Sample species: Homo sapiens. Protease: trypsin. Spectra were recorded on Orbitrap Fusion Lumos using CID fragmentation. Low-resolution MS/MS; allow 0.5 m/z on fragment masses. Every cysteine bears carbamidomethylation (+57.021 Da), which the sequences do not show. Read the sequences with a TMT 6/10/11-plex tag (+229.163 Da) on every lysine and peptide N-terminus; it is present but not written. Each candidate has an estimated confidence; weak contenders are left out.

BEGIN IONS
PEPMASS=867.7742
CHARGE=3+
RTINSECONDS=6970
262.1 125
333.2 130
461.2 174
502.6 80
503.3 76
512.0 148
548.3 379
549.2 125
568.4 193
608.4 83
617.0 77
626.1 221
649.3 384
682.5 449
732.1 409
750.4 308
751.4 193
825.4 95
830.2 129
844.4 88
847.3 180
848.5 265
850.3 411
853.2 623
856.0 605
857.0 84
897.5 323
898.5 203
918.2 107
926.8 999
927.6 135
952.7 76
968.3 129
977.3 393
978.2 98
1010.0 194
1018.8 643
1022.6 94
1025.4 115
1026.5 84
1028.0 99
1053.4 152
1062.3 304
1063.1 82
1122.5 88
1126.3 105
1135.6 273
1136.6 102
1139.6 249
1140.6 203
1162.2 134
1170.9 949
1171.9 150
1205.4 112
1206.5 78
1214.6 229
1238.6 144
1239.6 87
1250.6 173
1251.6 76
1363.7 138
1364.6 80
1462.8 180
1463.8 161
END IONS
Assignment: NTYNQTALDIVNQFTTSQASR, near certain
Calculated mass: 2600.3033 Da | Share of listed intensity explained: 74% | Bonds covered: 16 of 20 | Protein: Caskin-2 (CASKIN2, Q8WXE0) | Taxon: Homo sapiens | Order not fixed by the main ion series: N1-Y3, N4-Q5, T6-A7
Assignments:
| m/z | ion |
|---|---|
| 262.1 | y2 |
| 333.2 | y3 |
| 461.2 | y4 |
| 548.3 | y5 |
| 549.2 | y5 isotope |
| 568.4 | b8++ |
| 608.4 | b3 |
| 649.3 | y6 |
| 682.5 | b10++ |
| 732.1 | b11++ |
| 750.4 | y7 |
| 751.4 | y7 isotope |
| 850.3 | b5 |
| 853.2 | b13++ |
| 897.5 | y8 |
| 898.5 | y8 isotope |
| 926.8 | b14++ |
| 977.3 | b15++ |
| 1018.8 | b16-H2O++ |
| 1022.6 | b7 |
| 1025.4 | y9 |
| 1026.5 | y9 isotope |
| 1062.3 | b17-H2O++ |
| 1122.5 | y10-NH3 |
| 1126.3 | b18-H2O++ |
| 1135.6 | b8 |
| 1136.6 | b8 isotope |
| 1139.6 | y10 |
| 1140.6 | y10 isotope |
| 1170.9 | b19++ |
| 1214.6 | b20++ |
| 1238.6 | y11 |
| 1239.6 | y11 isotope |
| 1250.6 | b9 |
| 1251.6 | b9 isotope |
| 1363.7 | b10 |
| 1364.6 | b10 isotope |
| 1462.8 | b11 |
| 1463.8 | b11 isotope |